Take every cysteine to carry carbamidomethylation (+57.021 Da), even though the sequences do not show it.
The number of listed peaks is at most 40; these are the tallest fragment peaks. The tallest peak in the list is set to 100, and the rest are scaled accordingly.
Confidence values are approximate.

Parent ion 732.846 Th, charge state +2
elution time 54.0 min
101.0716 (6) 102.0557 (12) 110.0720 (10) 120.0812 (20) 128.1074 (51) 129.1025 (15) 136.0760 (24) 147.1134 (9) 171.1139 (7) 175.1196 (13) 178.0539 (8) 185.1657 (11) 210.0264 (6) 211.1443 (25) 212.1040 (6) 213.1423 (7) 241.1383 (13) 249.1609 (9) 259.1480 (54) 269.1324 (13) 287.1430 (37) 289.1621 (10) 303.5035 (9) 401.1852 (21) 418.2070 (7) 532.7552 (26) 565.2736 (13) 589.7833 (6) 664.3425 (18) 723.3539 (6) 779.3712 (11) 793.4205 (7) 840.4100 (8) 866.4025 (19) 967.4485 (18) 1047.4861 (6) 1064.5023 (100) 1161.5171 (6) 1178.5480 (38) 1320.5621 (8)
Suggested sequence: [+42.0106]-LMNPTSDVFENR
Confidence in the match: 35%
Observed mass: 1463.677 Da
Peaks accounted for:
102.06,imm E
120.08,imm F
128.11,a1
175.12,y1
212.10,internal NP
259.15,a2
269.13,b2-18
287.14,b2
289.16,y2
401.19,b3
418.21,y3
532.76,y9^2+
565.27,y4
664.34,y5
779.37,y6
866.40,y7
967.45,y8
1047.49,b9
1064.50,y9
1161.52,y10-17
1178.55,y10

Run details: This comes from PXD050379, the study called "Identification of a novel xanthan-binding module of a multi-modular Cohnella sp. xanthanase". In terms of species, the sample is from Cohnella sp. Recorded for this sample: strain: 56 VKM B-36720; genome: JAZDQE000000000; material: culture supernatant (secretome); extract: in-gel tryptic digest. Digestion of the proteins employed trypsin. Instrument used: Q Exactive HF. Fragmentation used: HCD.